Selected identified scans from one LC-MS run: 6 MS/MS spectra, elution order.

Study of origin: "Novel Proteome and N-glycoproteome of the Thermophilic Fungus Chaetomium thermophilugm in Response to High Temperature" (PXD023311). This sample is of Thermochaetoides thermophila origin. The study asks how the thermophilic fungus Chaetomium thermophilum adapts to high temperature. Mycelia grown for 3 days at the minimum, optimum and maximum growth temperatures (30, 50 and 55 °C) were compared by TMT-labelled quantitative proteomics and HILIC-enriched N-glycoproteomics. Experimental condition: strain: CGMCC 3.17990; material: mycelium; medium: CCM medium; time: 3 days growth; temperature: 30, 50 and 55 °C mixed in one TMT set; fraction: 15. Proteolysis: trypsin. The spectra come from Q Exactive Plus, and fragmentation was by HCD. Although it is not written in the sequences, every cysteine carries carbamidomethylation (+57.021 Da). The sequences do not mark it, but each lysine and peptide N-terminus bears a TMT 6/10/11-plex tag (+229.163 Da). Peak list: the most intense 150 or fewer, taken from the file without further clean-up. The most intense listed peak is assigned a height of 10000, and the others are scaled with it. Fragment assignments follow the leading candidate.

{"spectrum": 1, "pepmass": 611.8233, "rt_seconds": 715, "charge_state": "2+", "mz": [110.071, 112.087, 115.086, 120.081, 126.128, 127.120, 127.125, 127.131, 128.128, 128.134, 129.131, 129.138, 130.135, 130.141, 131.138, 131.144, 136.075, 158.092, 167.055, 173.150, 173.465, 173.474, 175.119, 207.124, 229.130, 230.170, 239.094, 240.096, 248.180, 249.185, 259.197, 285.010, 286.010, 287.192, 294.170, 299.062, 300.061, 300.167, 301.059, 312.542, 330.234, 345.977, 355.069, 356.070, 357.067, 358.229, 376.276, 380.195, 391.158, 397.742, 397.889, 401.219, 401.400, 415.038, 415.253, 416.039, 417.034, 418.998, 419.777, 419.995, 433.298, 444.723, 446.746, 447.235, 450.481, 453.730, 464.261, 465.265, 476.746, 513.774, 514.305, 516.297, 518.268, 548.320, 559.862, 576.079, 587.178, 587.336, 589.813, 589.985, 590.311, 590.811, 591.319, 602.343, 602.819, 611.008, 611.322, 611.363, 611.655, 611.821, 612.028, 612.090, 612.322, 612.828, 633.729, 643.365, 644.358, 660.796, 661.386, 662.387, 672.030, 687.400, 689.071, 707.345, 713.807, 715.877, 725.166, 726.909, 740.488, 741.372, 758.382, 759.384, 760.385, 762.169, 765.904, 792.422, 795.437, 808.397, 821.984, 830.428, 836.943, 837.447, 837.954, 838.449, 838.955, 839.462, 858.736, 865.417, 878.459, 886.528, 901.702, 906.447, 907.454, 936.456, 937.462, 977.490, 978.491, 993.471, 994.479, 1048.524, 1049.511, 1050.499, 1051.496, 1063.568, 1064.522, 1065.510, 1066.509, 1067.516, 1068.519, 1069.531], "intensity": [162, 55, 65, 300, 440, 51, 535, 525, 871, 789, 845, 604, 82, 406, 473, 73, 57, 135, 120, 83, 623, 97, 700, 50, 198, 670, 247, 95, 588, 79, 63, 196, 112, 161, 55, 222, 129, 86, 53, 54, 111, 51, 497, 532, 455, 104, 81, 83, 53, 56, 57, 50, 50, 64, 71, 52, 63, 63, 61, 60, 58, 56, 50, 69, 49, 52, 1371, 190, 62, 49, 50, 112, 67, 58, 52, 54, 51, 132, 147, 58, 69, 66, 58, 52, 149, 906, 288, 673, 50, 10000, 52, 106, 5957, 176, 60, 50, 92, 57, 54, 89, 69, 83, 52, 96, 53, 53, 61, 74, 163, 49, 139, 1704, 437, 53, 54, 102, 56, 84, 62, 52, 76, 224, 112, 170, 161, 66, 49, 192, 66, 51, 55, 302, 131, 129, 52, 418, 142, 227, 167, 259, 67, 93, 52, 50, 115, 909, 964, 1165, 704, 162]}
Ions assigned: 112.087 -> immonium R-NH3, 120.081 -> immonium F, 126.128 -> reporter, 127.120 -> reporter, 127.125 -> reporter, 127.131 -> reporter, 128.128 -> reporter, 128.134 -> reporter, 129.131 -> reporter, 129.138 -> reporter, 130.135 -> reporter, 130.141 -> reporter, 131.138 -> reporter, 131.144 -> reporter, 158.092 -> y1-NH3, 175.119 -> y1, 229.130 -> y2-NH3, 230.170 -> cleaved tag, 259.197 -> a1, 287.192 -> b1, 300.167 -> y3-NH3, 330.234 -> a2, 358.229 -> b2, 415.253 -> b3, 447.235 -> y4-NH3, 464.261 -> y4, 465.265 -> y4 M+1, 516.297 -> b4, 587.336 -> b5, 602.819 -> p-H2O²⁺, 611.821 -> p²⁺, 612.322 -> p²⁺ M+1, 612.828 -> p²⁺ M+2, 644.358 -> b6, 707.345 -> y7, 741.372 -> b7-H2O, 759.384 -> b7, 760.385 -> b7 M+1, 808.397 -> y8, 865.417 -> y9, 878.459 -> a8, 906.447 -> b8, 907.454 -> b8 M+1, 936.456 -> y10, 937.462 -> y10 M+1, 977.490 -> b9, 978.491 -> b9 M+1, 1048.524 -> b10
Peptide: GAGTAGDFAAR (0.99)
PTMs: only the fixed ones

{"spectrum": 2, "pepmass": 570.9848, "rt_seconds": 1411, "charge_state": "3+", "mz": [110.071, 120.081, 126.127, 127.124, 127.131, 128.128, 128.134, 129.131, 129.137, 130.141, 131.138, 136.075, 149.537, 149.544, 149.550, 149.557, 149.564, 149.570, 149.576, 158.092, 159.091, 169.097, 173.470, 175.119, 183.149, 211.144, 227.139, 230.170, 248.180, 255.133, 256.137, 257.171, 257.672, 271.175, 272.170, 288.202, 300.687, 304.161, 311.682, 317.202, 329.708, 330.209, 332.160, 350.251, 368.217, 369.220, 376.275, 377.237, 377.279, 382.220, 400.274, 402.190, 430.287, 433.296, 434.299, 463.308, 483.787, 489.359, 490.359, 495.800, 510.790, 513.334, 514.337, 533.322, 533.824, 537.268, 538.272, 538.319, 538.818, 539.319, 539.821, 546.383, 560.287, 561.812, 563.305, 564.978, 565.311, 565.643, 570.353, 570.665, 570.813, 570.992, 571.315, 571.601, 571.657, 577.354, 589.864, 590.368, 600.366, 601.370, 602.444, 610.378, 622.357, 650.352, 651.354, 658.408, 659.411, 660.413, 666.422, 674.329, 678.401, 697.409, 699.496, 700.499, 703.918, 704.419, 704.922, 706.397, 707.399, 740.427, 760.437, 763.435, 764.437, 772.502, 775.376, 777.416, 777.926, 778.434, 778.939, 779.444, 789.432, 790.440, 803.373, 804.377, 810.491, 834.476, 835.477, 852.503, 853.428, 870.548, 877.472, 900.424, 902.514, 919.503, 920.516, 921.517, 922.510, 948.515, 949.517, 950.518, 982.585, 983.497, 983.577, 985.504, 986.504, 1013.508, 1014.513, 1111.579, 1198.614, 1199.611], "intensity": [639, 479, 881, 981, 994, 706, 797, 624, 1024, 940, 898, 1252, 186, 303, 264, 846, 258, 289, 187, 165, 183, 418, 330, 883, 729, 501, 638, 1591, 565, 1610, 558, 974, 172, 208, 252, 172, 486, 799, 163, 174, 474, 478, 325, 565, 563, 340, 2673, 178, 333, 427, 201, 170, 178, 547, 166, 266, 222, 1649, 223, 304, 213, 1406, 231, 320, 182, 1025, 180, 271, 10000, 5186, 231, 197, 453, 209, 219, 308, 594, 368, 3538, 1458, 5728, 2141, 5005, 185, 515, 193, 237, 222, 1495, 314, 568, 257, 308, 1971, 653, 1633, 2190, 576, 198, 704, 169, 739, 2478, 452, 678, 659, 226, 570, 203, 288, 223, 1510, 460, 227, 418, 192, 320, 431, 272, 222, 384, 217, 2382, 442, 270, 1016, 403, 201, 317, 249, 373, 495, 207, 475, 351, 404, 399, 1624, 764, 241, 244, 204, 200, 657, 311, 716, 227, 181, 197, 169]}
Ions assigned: 110.071 -> immonium H, 120.081 -> immonium F, 126.127 -> reporter, 127.124 -> reporter, 127.131 -> reporter, 128.128 -> reporter, 128.134 -> reporter, 129.131 -> reporter, 129.137 -> reporter, 130.141 -> reporter, 131.138 -> reporter, 136.075 -> immonium Y, 230.170 -> cleaved tag, 257.171 -> y2²⁺, 257.672 -> y2²⁺ M+1, 300.687 -> y3²⁺, 376.275 -> y1, 377.237 -> b1, 377.279 -> y1 M+1, 382.220 -> y4²⁺, 513.334 -> y2, 514.337 -> y2 M+1, 537.268 -> b2, 538.272 -> b2 M+1, 564.978 -> p-H2O³⁺, 565.311 -> p-NH3³⁺, 565.643 -> p-NH3³⁺ M+1, 600.366 -> y3, 601.370 -> y3 M+1, 622.357 -> a3, 650.352 -> b3, 651.354 -> b3 M+1, 763.435 -> b4, 764.437 -> b4 M+1, 834.476 -> b5, 835.477 -> b5 M+1, 877.472 -> y5, 920.516 -> a6, 921.517 -> a6 M+1, 948.515 -> b6, 949.517 -> b6 M+1, 950.518 -> b6 M+2, 1111.579 -> b7, 1198.614 -> b8, 1199.611 -> b8 M+1
Peptide: FCIIANYSHK (0.99)
PTMs: only the fixed ones
Looks chimeric with: SNENEPLPLIK (3+), giving 489.359 -> y2, 560.287 -> b3, 602.444 -> y3, 674.329 -> b4, 699.496 -> y4, 803.373 -> b5, 900.424 -> b6, 1013.508 -> b7

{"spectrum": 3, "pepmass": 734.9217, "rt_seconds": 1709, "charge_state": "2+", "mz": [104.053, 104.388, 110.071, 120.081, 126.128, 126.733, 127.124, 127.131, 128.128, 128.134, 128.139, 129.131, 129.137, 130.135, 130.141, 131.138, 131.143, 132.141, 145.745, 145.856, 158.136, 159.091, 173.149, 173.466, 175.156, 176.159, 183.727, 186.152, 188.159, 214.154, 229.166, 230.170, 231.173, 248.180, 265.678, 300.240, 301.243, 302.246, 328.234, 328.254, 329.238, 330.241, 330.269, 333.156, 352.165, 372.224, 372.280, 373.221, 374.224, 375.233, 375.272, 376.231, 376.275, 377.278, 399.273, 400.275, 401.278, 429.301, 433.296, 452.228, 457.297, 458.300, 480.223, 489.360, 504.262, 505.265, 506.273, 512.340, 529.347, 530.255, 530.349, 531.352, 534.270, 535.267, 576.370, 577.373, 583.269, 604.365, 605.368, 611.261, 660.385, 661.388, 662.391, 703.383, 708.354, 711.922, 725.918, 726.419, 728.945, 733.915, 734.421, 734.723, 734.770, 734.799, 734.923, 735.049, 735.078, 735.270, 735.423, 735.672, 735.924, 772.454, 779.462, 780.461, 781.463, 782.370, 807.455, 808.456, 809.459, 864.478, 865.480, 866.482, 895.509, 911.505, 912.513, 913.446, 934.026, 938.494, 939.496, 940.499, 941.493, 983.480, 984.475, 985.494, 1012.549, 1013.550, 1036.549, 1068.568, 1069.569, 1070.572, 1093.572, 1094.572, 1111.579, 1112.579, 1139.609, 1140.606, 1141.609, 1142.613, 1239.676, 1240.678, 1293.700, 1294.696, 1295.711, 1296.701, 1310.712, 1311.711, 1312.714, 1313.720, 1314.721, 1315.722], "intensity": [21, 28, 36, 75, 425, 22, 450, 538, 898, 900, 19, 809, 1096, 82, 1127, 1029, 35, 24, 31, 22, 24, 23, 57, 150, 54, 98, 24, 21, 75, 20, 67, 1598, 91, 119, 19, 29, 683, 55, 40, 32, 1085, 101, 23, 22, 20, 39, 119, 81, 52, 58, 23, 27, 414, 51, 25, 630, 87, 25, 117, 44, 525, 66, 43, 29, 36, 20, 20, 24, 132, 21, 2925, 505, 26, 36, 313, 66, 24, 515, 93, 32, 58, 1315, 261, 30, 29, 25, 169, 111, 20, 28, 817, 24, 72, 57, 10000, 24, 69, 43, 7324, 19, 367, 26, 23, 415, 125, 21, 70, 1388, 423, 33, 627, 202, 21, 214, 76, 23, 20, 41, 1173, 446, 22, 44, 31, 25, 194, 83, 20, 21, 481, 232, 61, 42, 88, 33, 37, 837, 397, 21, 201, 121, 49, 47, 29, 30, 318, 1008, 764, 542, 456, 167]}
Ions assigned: 104.053 -> immonium M, 120.081 -> immonium F, 126.128 -> reporter, 127.124 -> reporter, 127.131 -> reporter, 128.128 -> reporter, 128.134 -> reporter, 128.139 -> reporter, 129.131 -> reporter, 129.137 -> reporter, 130.135 -> reporter, 130.141 -> reporter, 131.138 -> reporter, 131.143 -> reporter, 132.141 -> reporter M+1, 230.170 -> cleaved tag, 231.173 -> cleaved tag M+1, 301.243 -> a1, 302.246 -> a1 M+1, 329.238 -> b1, 330.241 -> b1 M+1, 333.156 -> int. AGFG, 352.165 -> int. FGF, 372.280 -> a2, 376.275 -> y1, 377.278 -> y1 M+1, 400.275 -> b2, 401.278 -> b2 M+1, 429.301 -> a3, 433.296 -> y2, 457.297 -> b3, 458.300 -> b3 M+1, 512.340 -> y3-H2O, 530.349 -> y3, 531.352 -> y3 M+1, 576.370 -> a4, 577.373 -> a4 M+1, 604.365 -> b4, 605.368 -> b4 M+1, 661.388 -> b5, 662.391 -> b5 M+1, 725.918 -> p-H2O²⁺, 726.419 -> p-H2O²⁺ M+1, 734.923 -> p²⁺, 780.461 -> a6, 781.463 -> a6 M+1, 808.456 -> b6, 809.459 -> b6 M+1, 865.480 -> y6, 866.482 -> y6 M+1, 911.505 -> a7, 912.513 -> a7 M+1, 939.496 -> b7, 940.499 -> b7 M+1, 1012.549 -> y7, 1013.550 -> y7 M+1, 1036.549 -> b8, 1069.569 -> y8, 1070.572 -> y8 M+1, 1093.572 -> b9, 1094.572 -> b9 M+1, 1140.606 -> y9, 1141.609 -> y9 M+1, 1142.613 -> y9 M+2
Peptide: VAGFGFMPGK (0.99)
PTMs: only the fixed ones

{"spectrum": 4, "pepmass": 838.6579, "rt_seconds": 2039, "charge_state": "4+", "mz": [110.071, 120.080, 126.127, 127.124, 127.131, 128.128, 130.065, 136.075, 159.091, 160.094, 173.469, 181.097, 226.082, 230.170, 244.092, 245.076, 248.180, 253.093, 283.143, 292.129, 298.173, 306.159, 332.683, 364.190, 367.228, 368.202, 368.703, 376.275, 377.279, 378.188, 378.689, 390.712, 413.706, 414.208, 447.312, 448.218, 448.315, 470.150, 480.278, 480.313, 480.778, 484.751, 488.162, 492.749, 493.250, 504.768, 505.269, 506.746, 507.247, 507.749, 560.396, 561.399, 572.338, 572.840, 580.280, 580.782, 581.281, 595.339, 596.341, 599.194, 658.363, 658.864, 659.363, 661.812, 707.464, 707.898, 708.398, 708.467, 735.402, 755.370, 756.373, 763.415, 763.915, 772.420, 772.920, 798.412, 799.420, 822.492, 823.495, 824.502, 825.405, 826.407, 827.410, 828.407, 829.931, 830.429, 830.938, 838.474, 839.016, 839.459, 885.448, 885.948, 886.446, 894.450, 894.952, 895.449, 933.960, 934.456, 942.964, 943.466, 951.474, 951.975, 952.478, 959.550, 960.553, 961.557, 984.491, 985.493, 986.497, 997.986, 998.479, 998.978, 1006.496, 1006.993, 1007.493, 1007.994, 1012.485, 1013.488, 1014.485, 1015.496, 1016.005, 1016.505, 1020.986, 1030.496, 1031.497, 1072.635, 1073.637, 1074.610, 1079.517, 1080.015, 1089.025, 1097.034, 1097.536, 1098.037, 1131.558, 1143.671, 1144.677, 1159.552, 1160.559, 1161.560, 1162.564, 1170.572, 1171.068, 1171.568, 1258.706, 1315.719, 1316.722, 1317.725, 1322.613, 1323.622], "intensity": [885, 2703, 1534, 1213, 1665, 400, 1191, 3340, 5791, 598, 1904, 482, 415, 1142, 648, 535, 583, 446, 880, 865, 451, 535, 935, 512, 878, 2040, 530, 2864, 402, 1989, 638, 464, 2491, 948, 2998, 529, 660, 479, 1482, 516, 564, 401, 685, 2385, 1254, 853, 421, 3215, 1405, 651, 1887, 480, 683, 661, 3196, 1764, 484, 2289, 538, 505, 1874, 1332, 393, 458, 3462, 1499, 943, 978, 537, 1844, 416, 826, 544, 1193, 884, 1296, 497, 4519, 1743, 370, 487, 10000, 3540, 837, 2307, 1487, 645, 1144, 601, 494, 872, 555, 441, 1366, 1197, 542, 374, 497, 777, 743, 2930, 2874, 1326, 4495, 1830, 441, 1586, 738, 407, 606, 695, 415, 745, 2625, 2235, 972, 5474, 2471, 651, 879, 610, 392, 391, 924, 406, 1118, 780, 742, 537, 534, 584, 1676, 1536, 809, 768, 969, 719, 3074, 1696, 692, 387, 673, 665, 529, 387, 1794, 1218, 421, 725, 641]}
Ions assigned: 110.071 -> immonium H, 120.080 -> immonium F, 126.127 -> reporter, 127.124 -> reporter, 127.131 -> reporter, 128.128 -> reporter, 136.075 -> immonium Y, 159.091 -> immonium W, 160.094 -> immonium W M+1, 226.082 -> int. NE-H2O, 230.170 -> cleaved tag, 244.092 -> int. NE, 245.076 -> int. ED, 253.093 -> int. HD, 292.129 -> int. YQ, 298.173 -> b3²⁺, 367.228 -> b1, 376.275 -> y1, 377.279 -> y1 M+1, 378.188 -> b4²⁺, 378.689 -> b4²⁺ M+1, 413.706 -> b5²⁺, 414.208 -> b5²⁺ M+1, 447.312 -> y2, 448.315 -> y2 M+1, 480.278 -> y6²⁺, 480.313 -> b2, 480.778 -> y6²⁺ M+1, 488.162 -> int. NEDE, 506.746 -> b6²⁺, 507.247 -> b6²⁺ M+1, 507.749 -> b6²⁺ M+2, 560.396 -> y3, 561.399 -> y3 M+1, 572.338 -> y8²⁺, 572.840 -> y8²⁺ M+1, 580.280 -> b7²⁺, 580.782 -> b7²⁺ M+1, 581.281 -> b7²⁺ M+2, 595.339 -> b3, 596.341 -> b3 M+1, 658.363 -> y10²⁺, 658.864 -> y10²⁺ M+1, 659.363 -> y10²⁺ M+2, 661.812 -> b8²⁺, 707.464 -> y4, 707.898 -> y11²⁺, 708.398 -> y11²⁺ M+1, 708.467 -> y4 M+1, 755.370 -> b4, 756.373 -> b4 M+1, 763.415 -> y12-H2O²⁺, 763.915 -> y12-H2O²⁺ M+1, 772.420 -> y12²⁺, 772.920 -> y12²⁺ M+1, 798.412 -> a5, 799.420 -> a5 M+1, 822.492 -> y5, 823.495 -> y5 M+1, 824.502 -> y5 M+2, 826.407 -> b5, 827.410 -> b5 M+1, 828.407 -> b5 M+2, 829.931 -> y13²⁺, 830.429 -> y13²⁺ M+1, 830.938 -> y13²⁺ M+2, 885.448 -> y14-H2O²⁺, 885.948 -> y14-H2O²⁺ M+1, 886.446 -> y14-H2O²⁺ M+2, 894.450 -> y14²⁺, 894.952 -> y14²⁺ M+1, 895.449 -> y14²⁺ M+2, 942.964 -> y15-NH3²⁺, 943.466 -> y15-NH3²⁺ M+1, 951.474 -> y15²⁺, 951.975 -> y15²⁺ M+1, 952.478 -> y15²⁺ M+2, 959.550 -> y6, 960.553 -> y6 M+1, 961.557 -> y6 M+2, 984.491 -> a6, 985.493 -> a6 M+1, 986.497 -> a6 M+2, 1006.496 -> y16-H2O²⁺, 1006.993 -> y16-NH3²⁺, 1007.493 -> y16-NH3²⁺ M+1, 1007.994 -> y16-NH3²⁺ M+2, 1012.485 -> b6, 1013.488 -> b6 M+1, 1014.485 -> b6 M+2, 1015.496 -> y16²⁺, 1016.005 -> y16²⁺ M+1, 1016.505 -> y16²⁺ M+2, 1072.635 -> y7, 1073.637 -> y7 M+1, 1097.034 -> y17²⁺, 1097.536 -> y17²⁺ M+1, 1098.037 -> y17²⁺ M+2, 1131.558 -> a7, 1143.671 -> y8, 1144.677 -> y8 M+1, 1159.552 -> b7, 1160.559 -> b7 M+1, 1161.560 -> b7 M+2, 1162.564 -> b7 M+3, 1170.572 -> y18²⁺, 1171.068 -> y18²⁺ M+1, 1171.568 -> y18²⁺ M+2, 1258.706 -> y9, 1315.719 -> y10, 1316.722 -> y10 M+1, 1317.725 -> y10 M+2, 1322.613 -> b8, 1323.622 -> b8 M+1
Peptide: HLDCAWFYQNEDEVGDALHDFLAK (0.99)
PTMs: only the fixed ones

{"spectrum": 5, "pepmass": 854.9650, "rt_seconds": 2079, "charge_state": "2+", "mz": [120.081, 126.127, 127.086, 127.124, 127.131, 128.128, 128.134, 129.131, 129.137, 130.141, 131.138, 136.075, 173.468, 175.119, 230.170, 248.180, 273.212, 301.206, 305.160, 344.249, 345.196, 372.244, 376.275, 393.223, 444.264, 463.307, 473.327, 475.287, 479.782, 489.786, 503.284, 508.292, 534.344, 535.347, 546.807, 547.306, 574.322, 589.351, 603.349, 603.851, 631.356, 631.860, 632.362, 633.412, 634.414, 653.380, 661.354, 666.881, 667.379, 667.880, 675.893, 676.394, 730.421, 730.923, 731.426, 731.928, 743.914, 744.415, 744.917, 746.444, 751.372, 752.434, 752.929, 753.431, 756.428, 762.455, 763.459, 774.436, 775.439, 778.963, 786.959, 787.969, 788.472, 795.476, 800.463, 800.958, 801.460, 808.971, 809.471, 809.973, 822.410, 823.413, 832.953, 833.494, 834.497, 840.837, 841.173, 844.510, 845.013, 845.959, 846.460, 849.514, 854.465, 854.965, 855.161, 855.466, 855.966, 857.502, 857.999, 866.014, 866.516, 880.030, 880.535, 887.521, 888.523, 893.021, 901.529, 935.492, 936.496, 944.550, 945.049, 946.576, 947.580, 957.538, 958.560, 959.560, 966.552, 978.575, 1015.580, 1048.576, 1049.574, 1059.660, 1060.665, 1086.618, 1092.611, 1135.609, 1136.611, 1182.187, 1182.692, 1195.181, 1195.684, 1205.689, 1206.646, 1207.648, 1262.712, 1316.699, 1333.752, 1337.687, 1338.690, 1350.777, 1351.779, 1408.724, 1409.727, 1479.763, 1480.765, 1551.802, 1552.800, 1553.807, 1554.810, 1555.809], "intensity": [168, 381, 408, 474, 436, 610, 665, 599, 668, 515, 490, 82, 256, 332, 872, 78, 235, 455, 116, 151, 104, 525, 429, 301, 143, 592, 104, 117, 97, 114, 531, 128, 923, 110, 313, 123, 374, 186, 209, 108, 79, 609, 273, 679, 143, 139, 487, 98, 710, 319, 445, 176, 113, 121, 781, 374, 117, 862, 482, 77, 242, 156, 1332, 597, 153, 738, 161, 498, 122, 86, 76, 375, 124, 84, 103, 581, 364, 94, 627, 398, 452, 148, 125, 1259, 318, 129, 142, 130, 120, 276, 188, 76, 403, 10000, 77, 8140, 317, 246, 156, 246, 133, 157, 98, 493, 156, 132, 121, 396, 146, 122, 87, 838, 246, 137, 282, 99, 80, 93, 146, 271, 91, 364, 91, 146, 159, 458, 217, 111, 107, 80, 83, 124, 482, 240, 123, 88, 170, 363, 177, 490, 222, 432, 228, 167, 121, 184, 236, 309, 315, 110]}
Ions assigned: 120.081 -> immonium F, 126.127 -> reporter, 127.124 -> reporter, 127.131 -> reporter, 128.128 -> reporter, 128.134 -> reporter, 129.131 -> reporter, 129.137 -> reporter, 130.141 -> reporter, 131.138 -> reporter, 175.119 -> y1, 230.170 -> cleaved tag, 273.212 -> a1, 301.206 -> b1, 305.160 -> y2-NH3, 344.249 -> a2, 372.244 -> b2, 393.223 -> y3, 475.287 -> a3, 503.284 -> b3, 574.322 -> b4, 661.354 -> b5, 746.444 -> a6, 751.372 -> y7, 756.428 -> b6-H2O, 774.436 -> b6, 775.439 -> b6 M+1, 822.410 -> y8, 823.413 -> y8 M+1, 845.959 -> p-H2O²⁺, 846.460 -> p-H2O²⁺ M+1, 854.965 -> p²⁺, 855.466 -> p²⁺ M+1, 855.966 -> p²⁺ M+2, 887.521 -> b7, 888.523 -> b7 M+1, 935.492 -> y9, 936.496 -> y9 M+1, 958.560 -> b8, 959.560 -> b8 M+1, 1015.580 -> b9, 1048.576 -> y10, 1049.574 -> y10 M+1, 1086.618 -> b10, 1135.609 -> y11, 1136.611 -> y11 M+1, 1206.646 -> y12, 1207.648 -> y12 M+1, 1316.699 -> b12, 1337.687 -> y13, 1338.690 -> y13 M+1, 1408.724 -> y14, 1409.727 -> y14 M+1
Peptide: AAMASLIAGATEAFR (0.99)
PTMs: only the fixed ones

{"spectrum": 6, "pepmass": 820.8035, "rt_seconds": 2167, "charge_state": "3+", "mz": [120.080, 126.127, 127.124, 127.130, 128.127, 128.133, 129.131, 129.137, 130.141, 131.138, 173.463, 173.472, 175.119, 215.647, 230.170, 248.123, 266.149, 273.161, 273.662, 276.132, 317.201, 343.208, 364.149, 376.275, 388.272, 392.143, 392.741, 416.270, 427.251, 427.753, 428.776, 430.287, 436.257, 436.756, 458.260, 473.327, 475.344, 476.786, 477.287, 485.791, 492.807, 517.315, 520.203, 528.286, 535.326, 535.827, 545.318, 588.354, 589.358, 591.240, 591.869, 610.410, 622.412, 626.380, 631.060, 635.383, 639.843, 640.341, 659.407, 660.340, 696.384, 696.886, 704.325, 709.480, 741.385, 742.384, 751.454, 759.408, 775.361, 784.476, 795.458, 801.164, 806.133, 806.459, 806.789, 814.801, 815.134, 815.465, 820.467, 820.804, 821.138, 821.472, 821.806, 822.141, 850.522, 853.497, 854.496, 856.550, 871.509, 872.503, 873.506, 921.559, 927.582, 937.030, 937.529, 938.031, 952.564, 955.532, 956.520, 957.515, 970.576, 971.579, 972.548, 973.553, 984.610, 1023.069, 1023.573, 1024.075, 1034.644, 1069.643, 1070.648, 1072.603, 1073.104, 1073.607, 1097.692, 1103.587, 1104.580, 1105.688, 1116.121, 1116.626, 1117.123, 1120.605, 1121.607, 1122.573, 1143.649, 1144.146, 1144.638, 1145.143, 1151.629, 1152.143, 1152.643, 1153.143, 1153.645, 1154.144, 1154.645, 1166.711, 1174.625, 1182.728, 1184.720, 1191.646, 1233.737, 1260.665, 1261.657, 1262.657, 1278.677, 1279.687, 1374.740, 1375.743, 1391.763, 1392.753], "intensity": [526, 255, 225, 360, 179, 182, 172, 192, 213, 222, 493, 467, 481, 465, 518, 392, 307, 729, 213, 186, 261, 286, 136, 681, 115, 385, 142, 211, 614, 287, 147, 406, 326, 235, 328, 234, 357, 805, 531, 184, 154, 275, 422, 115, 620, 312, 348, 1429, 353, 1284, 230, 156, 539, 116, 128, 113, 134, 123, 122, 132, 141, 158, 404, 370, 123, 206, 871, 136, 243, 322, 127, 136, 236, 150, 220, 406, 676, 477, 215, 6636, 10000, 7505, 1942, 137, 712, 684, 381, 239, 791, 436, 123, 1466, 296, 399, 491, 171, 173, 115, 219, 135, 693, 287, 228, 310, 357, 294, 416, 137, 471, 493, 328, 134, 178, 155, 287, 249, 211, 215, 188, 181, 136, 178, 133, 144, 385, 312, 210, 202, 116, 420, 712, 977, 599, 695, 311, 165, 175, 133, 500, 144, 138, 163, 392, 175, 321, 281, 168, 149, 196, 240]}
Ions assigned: 120.080 -> immonium F, 126.127 -> reporter, 127.124 -> reporter, 127.130 -> reporter, 128.127 -> reporter, 128.133 -> reporter, 129.131 -> reporter, 129.137 -> reporter, 130.141 -> reporter, 131.138 -> reporter, 175.119 -> y1, 215.647 -> y3²⁺, 230.170 -> cleaved tag, 273.161 -> y4²⁺, 273.662 -> y4²⁺ M+1, 317.201 -> b1, 388.272 -> a2, 416.270 -> b2, 430.287 -> y3, 517.315 -> b3, 528.286 -> y4-NH3, 545.318 -> y4, 588.354 -> b4, 589.358 -> b4 M+1, 639.843 -> y11²⁺, 640.341 -> y11²⁺ M+1, 660.340 -> y5, 696.384 -> y12²⁺, 696.886 -> y12²⁺ M+1, 742.384 -> y6-NH3, 759.408 -> y6, 784.476 -> b6, 795.458 -> y14²⁺, 814.801 -> p-H2O³⁺, 815.134 -> p-NH3³⁺, 815.465 -> p-NH3³⁺ M+1, 820.804 -> p³⁺, 821.138 -> p³⁺ M+1, 821.472 -> p³⁺ M+2, 821.806 -> p³⁺ M+3, 853.497 -> b7-H2O, 854.496 -> b7-H2O M+1, 871.509 -> b7, 937.030 -> y17²⁺, 937.529 -> y17²⁺ M+1, 938.031 -> y17²⁺ M+2, 952.564 -> b8-H2O, 955.532 -> y8-H2O, 956.520 -> y8-NH3, 957.515 -> y8-NH3 M+1, 970.576 -> b8, 971.579 -> b8 M+1, 972.548 -> y18²⁺, 1023.069 -> y19²⁺, 1023.573 -> y19²⁺ M+1, 1024.075 -> y19²⁺ M+2, 1069.643 -> b9, 1070.648 -> b9 M+1, 1072.603 -> y20²⁺, 1073.104 -> y20²⁺ M+1, 1073.607 -> y20²⁺ M+2, 1103.587 -> y9-NH3, 1120.605 -> y9, 1121.607 -> y9 M+1, 1143.649 -> b20²⁺, 1144.146 -> b20²⁺ M+1, 1144.638 -> b20²⁺ M+2, 1145.143 -> b20²⁺ M+3, 1174.625 -> y10-NH3, 1182.728 -> b10, 1191.646 -> y10, 1260.665 -> y11-H2O, 1261.657 -> y11-NH3, 1262.657 -> y11-NH3 M+1, 1278.677 -> y11, 1279.687 -> y11 M+1, 1374.740 -> y12-NH3, 1375.743 -> y12-NH3 M+1, 1391.763 -> y12
Peptide: SVTAPVSVVISAFTLVDDVRR (0.99)
PTMs: only the fixed ones